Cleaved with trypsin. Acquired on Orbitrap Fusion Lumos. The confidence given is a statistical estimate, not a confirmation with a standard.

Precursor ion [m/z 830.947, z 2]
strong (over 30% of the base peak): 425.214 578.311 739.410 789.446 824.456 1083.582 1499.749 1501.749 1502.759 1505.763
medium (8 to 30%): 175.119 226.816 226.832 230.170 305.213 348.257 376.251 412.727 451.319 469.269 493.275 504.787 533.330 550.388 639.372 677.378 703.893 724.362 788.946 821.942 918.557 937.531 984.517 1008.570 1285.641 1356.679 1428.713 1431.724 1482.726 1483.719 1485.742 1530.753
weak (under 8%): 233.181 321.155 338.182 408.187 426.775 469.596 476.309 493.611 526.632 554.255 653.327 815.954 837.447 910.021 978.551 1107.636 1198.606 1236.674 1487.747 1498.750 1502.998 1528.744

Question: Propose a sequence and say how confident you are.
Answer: (tmtpro)-ASDVFLAVESYR
How sure: 99%
Other contenders: none found

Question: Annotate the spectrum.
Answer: y1 175.119; y2 338.182; y3 425.214; y4 554.255; y5 653.327; y6 724.362; y7 837.447; y8 984.517; y9 1083.582; y10 1198.606; y11 1285.641; b1 376.251; b3 578.311; b4 677.378; b6 937.531; b7 1008.570; b8 1107.636; b9 1236.674; y2-NH3 321.155; y3-NH3 408.187; a1 348.257; precursor-H2O^2+ 821.942; whole tag 305.213

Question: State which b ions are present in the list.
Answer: b1, b3, b4, b6, b7, b8 and b9.